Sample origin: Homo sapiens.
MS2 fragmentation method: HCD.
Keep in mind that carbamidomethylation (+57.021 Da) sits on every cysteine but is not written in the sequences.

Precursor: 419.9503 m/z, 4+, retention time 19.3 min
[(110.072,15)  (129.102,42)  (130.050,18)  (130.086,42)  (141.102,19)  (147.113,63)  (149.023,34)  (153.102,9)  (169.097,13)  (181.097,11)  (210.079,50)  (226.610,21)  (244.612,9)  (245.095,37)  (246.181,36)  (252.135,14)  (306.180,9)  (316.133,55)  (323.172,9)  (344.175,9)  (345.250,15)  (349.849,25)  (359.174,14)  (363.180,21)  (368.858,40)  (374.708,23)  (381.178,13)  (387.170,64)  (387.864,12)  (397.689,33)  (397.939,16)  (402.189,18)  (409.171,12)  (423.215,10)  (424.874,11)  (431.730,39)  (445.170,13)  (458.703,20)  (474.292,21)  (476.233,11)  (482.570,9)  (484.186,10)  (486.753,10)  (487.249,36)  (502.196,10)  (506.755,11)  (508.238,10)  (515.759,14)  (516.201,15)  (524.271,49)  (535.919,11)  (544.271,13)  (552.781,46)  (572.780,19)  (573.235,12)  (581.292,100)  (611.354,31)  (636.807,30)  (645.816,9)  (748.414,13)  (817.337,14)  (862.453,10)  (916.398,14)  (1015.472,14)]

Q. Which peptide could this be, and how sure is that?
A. APM(ox)AEGGGQNHHEVVK [99%]

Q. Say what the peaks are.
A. 147.113 y1 +K, 246.181 y2 +V, 345.250 y3 +V, 474.292 y4 +E, 611.354 y5 +H, 306.180 y5++, 748.414 y6 +H, 374.708 y6++, 862.453 y7 +N, 431.730 y7++, 524.271 y9++ +GQ, 349.849 y9+++, 552.781 y10++ +G, 368.858 y10+++, 581.292 y11++ +G, 387.864 y11+++, 645.816 y12++ +E, 535.919 y15+++ +PM(ox)A, 402.189 y15++++, 169.097 b2 +AP, 316.133 b3 +M(ox), 387.170 b4 +A, 573.235 b6 +EG, 129.102 y1-H2O, 130.086 y1-NH3, 423.215 y7-NH3++, 486.753 y8-H2O++, 487.249 y8-NH3++, 515.759 y9-NH3++, 544.271 y10-NH3++, 572.780 y11-NH3++, 636.807 y12-H2O++, 252.135 b3-CH4SO, 323.172 b4-CH4SO, 141.102 a2, 359.174 a4, 245.095 int(PM(ox)), 502.196 int(PM(ox)AEG), 110.072 immonium H